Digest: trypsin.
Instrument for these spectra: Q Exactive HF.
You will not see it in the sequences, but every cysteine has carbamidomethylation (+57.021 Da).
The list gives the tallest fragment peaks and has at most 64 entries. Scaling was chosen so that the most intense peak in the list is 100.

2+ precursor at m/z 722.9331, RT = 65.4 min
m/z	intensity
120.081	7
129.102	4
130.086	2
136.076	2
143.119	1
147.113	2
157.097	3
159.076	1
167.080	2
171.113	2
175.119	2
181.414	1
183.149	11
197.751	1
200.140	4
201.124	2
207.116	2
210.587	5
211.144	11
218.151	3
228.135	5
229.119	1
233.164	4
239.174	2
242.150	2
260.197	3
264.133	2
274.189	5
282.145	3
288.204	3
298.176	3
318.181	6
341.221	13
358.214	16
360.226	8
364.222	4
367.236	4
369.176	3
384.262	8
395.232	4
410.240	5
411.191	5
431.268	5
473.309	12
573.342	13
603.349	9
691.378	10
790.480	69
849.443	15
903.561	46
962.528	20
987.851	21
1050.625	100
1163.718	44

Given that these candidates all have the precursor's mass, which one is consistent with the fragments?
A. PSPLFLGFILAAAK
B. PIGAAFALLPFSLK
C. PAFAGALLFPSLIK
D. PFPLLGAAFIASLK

Answer: A

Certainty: 99%
Assignments: 147.113 -> y1+ | 218.151 -> y2+ | 360.226 -> y4+ | 473.309 -> y5+ | 367.236 -> y7++ | 790.480 -> y8+ | 903.561 -> y9+ | 1050.625 -> y10+ | 1163.718 -> y11+ | 282.145 -> b3+ | 395.232 -> b4+ | 129.102 -> y1-H2O+ | 130.086 -> y1-NH3+ | 200.140 -> y2-H2O+ | 201.124 -> y2-NH3+ | 167.080 -> b2-H2O+ | 264.133 -> b3-H2O+ | 157.097 -> a2+ | 143.119 -> int LG-CO | 171.113 -> int LG | 183.149 -> int PL-CO | 211.144 -> int PL | 298.176 -> int SPL | 318.181 -> int FLG | 358.214 -> int PLF | 431.268 -> int LFLG | 120.081 -> imm(F)